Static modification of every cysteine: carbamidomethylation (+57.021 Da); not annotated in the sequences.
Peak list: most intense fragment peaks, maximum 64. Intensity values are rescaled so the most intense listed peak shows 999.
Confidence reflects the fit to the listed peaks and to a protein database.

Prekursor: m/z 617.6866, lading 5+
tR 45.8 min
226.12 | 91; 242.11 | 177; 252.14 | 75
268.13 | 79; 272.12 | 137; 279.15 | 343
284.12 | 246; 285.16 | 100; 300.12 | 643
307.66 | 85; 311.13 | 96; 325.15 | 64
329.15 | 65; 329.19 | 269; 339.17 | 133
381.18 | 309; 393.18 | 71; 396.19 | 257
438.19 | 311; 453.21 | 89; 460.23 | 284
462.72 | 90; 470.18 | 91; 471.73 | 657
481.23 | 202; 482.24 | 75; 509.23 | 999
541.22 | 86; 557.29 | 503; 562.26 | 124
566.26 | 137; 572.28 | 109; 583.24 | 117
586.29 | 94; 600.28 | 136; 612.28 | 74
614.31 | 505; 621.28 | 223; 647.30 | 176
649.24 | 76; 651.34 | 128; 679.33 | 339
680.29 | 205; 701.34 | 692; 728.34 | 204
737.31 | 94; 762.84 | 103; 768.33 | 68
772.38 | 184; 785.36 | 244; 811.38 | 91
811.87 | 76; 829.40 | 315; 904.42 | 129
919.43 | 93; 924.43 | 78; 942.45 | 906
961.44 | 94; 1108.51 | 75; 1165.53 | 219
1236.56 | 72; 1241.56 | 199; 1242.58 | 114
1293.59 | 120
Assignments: 226.12 = PQ internal, 242.11 = P[Oxidation]GA internal, 252.14 = GPP internal, 268.13 = P[Oxidation]GP internal, 279.15 = y5²⁺, 284.12 = PGE internal, 300.12 = GEP[Oxidation] internal, 307.66 = y6²⁺, 325.15 = GPP[Oxidation]G internal, 329.15 = P[Oxidation]GAS internal, 329.19 = y3, 339.17 = PP[Oxidation]GA internal, 381.18 = P[Oxidation]GPP[Oxidation] internal, 396.19 = P[Oxidation]GPQ internal, 453.21 = P[Oxidation]GPQG internal, 460.23 = y4, 462.72 = y10-H2O²⁺, 471.73 = y10²⁺, 509.23 = P[Oxidation]GPP[Oxidation]GA internal, 541.22 = P[Oxidation]GEP[Oxidation]GA internal, 557.29 = y5, 600.28 = P[Oxidation]GPQGF internal, 612.28 = y13-H2O²⁺, 614.31 = y6, 621.28 = y13²⁺, 701.34 = y7, 762.84 = y16²⁺, 772.38 = y8, 829.40 = y9, 924.43 = y10-H2O, 942.45 = y10, 1241.56 = y13
Match: GLP[Oxidation]GPP[Oxidation]GAP[Oxidation]GPQGFQGPPGEP[Oxidation]GEP[Oxidation]GASGPMGPR 35%

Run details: The specimen is from Homo sapiens. Recorded for this sample: material: dermis (de-epithelialized skin); extract: 4 M guanidine hydrochloride (integral ECM fraction). The proteins underwent trypsin digestion. The instrument used was Q Exactive.